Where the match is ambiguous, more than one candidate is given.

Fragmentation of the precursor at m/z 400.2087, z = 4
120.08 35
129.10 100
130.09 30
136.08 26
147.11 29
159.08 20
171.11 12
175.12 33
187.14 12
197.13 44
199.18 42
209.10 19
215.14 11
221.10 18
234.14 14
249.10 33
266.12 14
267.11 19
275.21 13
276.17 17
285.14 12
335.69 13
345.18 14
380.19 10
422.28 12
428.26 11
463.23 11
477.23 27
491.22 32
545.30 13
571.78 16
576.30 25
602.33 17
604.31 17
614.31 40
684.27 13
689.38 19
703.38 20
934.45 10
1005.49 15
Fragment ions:
ion	m/z
y1 +K	147.11
y2 +K	275.21
y3 +F	422.28
y7	934.45
y8 +A	1005.49
y9++ +H	571.78
y1-H2O	129.10
y1-NH3	130.09
a2	199.18
GAH internal	266.12
F immonium	120.08
Candidate peptides: {"LLTGAHAMDQ(deam)HFKK": "85%"}
PTMs: deamidation on Q10
Molecular formula: C71H112N20O20S
Theoretical neutral mass: 1596.8082 Da
Intensity explained: 36%
Bonds covered: 6 of 13
Protein match: Glucose-6-phosphate isomerase (M513_06373, A0A085M671)
Order not shown by the fragments: L1-A5, M8-H11

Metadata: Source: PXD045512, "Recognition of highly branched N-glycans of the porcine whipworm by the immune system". organism=Trichuris suis. The sample was digested using trypsin. Acquisition was done on Q Exactive.